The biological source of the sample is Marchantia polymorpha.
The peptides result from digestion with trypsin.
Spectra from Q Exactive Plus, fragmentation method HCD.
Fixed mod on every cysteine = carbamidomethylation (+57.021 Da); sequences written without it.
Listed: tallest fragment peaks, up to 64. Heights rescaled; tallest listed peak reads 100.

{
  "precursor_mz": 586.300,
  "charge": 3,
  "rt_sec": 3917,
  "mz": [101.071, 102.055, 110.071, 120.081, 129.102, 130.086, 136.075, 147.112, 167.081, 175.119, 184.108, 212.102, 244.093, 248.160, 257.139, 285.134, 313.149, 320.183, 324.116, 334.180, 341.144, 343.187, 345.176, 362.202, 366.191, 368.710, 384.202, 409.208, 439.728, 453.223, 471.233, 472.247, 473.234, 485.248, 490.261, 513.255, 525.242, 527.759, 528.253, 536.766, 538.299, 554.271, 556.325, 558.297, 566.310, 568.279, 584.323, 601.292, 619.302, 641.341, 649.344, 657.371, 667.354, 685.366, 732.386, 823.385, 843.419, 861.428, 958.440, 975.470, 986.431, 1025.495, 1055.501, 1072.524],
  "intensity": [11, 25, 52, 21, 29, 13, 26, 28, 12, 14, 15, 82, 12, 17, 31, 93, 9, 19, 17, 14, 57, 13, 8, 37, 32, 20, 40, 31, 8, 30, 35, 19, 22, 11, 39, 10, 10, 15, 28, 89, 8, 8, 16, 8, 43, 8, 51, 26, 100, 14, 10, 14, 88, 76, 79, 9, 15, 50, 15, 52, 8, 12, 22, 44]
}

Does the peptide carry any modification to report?
Modifications to report: none.

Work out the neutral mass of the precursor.
Neutral mass: 1755.878 Da; formula: (m/z − 1.00728) × 3.

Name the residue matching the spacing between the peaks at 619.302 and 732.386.
A gap of 113.084 fits leucine or isoleucine (L/I), residue mass 113.084.

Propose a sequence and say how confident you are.
HFVSLTPNELEQNTK (prob. 99%)

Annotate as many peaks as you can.
y5+: 619.30
b2+: 285.13
y9++: 536.77
b6-H2O+: 667.35
int PN: 212.10
y6+: 732.39
b6+: 685.37
int PNE: 341.14
y8+: 975.47
H immonium: 110.07
b5+: 584.32
y7+: 861.43
y9+: 1072.52
b5-H2O+: 566.31
b3+: 384.20
y4+: 490.26
y3+: 362.20
b4+: 471.23
b3-H2O+: 366.19
a2+: 257.14
b4-H2O+: 453.22
y1-H2O+: 129.10
y1+: 147.11
y9-NH3++: 528.25
y5-H2O+: 601.29
E immonium: 102.06
y4-NH3+: 473.23
y9-NH3+: 1055.50
F immonium: 120.08
y4-H2O+: 472.25
y2+: 248.16
a5+: 556.33
int PN-CO: 184.11
y8-NH3+: 958.44
y9-H2O++: 527.76
y7-H2O+: 843.42
a6+: 657.37
b6-H2O++: 334.18
b6++: 343.19
y1-NH3+: 130.09
b9+: 1025.50
int NE: 244.09
Q immonium: 101.07
b9++: 513.26
int TPN: 313.15
y3-NH3+: 345.18
b8-H2O++: 439.73

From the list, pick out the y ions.
y1, y2, y3, y4, y5, y6, y7, y8 and y9.

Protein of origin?
Large ribosomal subunit protein bL21c (rpl21, P06387), residues 26 to 40.

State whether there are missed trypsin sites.
There are none.

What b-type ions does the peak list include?
b2, b3, b4, b5, b6 and b9.